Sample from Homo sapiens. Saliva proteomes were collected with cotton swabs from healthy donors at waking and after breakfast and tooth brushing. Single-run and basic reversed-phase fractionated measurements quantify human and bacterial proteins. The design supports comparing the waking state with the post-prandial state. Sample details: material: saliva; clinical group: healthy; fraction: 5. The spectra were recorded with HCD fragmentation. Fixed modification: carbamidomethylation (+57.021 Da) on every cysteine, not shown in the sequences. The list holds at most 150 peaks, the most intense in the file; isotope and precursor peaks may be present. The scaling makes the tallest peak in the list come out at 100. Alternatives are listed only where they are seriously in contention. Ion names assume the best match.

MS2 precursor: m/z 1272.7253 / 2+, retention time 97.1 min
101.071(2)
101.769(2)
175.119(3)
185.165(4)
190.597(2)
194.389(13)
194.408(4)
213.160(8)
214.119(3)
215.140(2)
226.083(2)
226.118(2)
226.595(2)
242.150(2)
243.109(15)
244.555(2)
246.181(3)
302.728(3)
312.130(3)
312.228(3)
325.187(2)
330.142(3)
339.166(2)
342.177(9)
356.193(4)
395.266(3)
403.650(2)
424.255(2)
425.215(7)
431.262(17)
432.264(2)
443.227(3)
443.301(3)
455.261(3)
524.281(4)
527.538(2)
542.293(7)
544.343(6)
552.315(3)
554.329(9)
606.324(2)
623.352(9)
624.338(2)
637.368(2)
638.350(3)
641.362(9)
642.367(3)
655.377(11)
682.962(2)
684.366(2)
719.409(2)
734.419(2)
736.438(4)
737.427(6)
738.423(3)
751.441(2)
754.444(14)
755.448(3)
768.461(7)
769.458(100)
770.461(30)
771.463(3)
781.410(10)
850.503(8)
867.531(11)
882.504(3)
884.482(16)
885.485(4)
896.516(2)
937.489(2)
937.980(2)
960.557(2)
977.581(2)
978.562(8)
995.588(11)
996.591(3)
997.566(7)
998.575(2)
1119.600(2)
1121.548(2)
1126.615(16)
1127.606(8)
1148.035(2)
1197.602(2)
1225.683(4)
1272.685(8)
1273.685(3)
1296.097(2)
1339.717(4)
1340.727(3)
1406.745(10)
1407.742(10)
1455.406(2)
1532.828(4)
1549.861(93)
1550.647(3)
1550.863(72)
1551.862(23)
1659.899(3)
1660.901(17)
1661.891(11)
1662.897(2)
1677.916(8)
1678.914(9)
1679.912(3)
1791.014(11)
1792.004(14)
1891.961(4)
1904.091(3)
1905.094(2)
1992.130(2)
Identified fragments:
- y2 +VK, 246.181
- y4 +GQ, 431.262
- y5 +I, 544.343
- y7 +PQ, 769.458
- y8 +D, 884.482
- y9 +I, 997.566
- y10 +E, 1126.615
- y11 +V, 1225.683
- y12 +N, 1339.717
- y14 +PL, 1549.861
- y15 +Q, 1677.916
- y16 +L, 1791.014
- y17 +L, 1904.091
- b2 +VI, 213.160
- b3 +V, 312.228
- b5 +NQ, 554.329
- b6 +S, 641.362
- b7 +L, 754.444
- b8 +L, 867.531
- b9 +Q, 995.588
- y6-NH3, 655.377
- y14-NH3, 1532.828
- y15-H2O, 1659.899
- y15-NH3, 1660.901
- b6-H2O, 623.352
- b6-NH3, 624.338
- b7-H2O, 736.438
- b7-NH3, 737.427
- b8-NH3, 850.503
- b9-H2O, 977.581
- b9-NH3, 978.562
- a2, 185.165
- int(VN), 214.119
- int(QP), 226.118
- int(LQ), 242.150
- int(NQ), 243.109
- int(NQS-H2O), 312.130
- int(PLN), 325.187
- int(NQS), 330.142
- int(VNQ), 342.177
- int(PLNV), 424.255
- int(NQSL), 443.227
- int(IVNQ), 455.261
- int(PQIGQ), 524.281
- Q immonium, 101.071
- y4 iso1, 432.264
- b6 iso1, 642.367
- b7-NH3 iso1, 738.423
- b7 iso1, 755.448
- y7 iso1, 770.461
- y7 iso2, 771.463
- y8 iso1, 885.485
- b9 iso1, 996.591
- y9 iso1, 998.575
- y12 iso1, 1340.727
- y14 iso1, 1550.863
- y14 iso2, 1551.862
- y15-NH3 iso1, 1661.891
- y15-NH3 iso2, 1662.897
- y15 iso1, 1678.914
- y15 iso2, 1679.912
- y16 iso1, 1792.004
- y17 iso1, 1905.094
Candidate: VIVNQSLLQPLNVEIDPQIGQVK (99%)
Mods: none
Chemical formula: C114H194N30O35
Calculated mass: 2543.4323 Da
Precursor mass error: +1.5 ppm
Explained intensity: 80%
From protein: Keratin, type II cytoskeletal 2 oral (KRT76, Q01546)
Location: 158-180
Residues whose order the peaks leave open: V1-I2, N4-Q5, P10-L11, P17-Q18, G20-Q21, V22-K23